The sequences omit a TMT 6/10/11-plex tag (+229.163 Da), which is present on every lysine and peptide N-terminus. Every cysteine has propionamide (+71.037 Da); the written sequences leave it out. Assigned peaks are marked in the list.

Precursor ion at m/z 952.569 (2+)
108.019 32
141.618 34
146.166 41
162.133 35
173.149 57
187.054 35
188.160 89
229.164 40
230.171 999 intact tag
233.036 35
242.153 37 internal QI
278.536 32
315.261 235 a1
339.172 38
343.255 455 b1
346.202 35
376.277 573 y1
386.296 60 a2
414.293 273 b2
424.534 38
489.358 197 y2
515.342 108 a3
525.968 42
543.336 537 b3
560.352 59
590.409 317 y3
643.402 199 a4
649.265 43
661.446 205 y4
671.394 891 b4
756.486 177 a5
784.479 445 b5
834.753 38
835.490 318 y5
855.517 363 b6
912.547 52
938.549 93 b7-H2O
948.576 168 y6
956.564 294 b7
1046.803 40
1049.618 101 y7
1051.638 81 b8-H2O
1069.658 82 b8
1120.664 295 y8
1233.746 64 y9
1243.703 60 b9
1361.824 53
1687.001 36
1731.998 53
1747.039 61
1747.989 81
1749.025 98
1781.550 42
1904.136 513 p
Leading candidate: LAEQIATLCATLK
Conf.: 0.99
Elemental formula: C79[13C]8H152N18[15N]2O24S
Intensity explained: 87%
Bond coverage: 12 of 12
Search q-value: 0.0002
Source protein: Syntaxin-binding protein 1 (Stxbp1, O08599)
Protein positions: 172-184
Species: Mus musculus
Neutral mass: 1903.123 Da

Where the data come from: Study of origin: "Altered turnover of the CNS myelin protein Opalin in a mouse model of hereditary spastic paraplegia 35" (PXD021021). Biological source: Mus musculus. Myelin purified from brain by sucrose gradient; acetone precipitation, DTT reduction, acrylamide alkylation, trypsin digestion, TMTsixplex labelling, OFFGEL fractionation (12 fractions), StageTip desalting; Easy-nLC C18 60 min gradient, Orbitrap Velos HCD top10. Recorded for this sample: material: brain myelin; mixed conditions: wild type and FA2H knockout at 6, 13 and 17 months. For digestion, trypsin was used. Source instrument: LTQ Orbitrap Velos. Peaks come from MaxQuant's processed lists, in which most multiply charged fragments are given as 1+.